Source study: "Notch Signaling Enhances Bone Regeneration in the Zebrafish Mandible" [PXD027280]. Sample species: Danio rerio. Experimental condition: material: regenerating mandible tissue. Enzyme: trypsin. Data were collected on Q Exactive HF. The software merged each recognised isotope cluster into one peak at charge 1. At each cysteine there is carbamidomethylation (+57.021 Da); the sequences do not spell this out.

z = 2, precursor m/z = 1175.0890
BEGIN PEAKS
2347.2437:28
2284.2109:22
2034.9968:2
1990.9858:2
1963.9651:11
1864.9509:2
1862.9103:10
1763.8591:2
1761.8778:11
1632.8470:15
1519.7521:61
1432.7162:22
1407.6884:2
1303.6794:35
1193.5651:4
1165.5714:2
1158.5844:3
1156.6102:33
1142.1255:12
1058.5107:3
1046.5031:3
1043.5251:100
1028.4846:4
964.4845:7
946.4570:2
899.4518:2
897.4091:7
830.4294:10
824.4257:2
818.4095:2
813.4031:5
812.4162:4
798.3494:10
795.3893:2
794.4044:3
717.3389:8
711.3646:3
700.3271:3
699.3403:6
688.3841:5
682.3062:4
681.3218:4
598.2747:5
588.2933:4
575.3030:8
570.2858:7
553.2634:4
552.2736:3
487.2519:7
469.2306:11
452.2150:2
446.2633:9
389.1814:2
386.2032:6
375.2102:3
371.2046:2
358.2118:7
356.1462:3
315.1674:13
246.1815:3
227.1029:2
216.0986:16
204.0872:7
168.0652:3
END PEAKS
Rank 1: TNVATTELSEFLPEEIEAEVK
Estimated probability: 99%
Modified residues: none; Monoisotopic mass: 2348.1635 Da; Matched intensity: 76%; From protein: Nucleolar protein 58 (nop58, Q6P6X6); Species: Danio rerio; Residues whose order the peaks leave open: T1-N2, A18-E19, V20-K21
Fragment assignments:
216.10  b(2)
227.10  int PE
246.18  y(2)
315.17  b(3)
356.15  int PEE
358.21  int FLP
386.20  b(4)
446.26  y(4)
469.23  int LPEE
487.25  b(5)
570.29  b(6)-H2O
575.30  y(5)
588.29  b(6)
598.27  int PEEIE
688.38  y(6)
699.34  b(7)-H2O
700.33  b(7)-NH3
717.34  b(7)
812.42  b(8)-H2O
813.40  b(8)-NH3
830.43  b(8)
899.45  b(9)-H2O
946.46  y(8)
1028.48  b(10)-H2O
1043.53  y(9)
1046.50  b(10)
1156.61  y(10)
1165.57  a(11)
1193.57  b(11)
1303.68  y(11)
1432.72  y(12)
1519.75  y(13)
1632.85  y(14)
1761.88  y(15)
1862.91  y(16)
1963.97  y(17)
2035.00  y(18)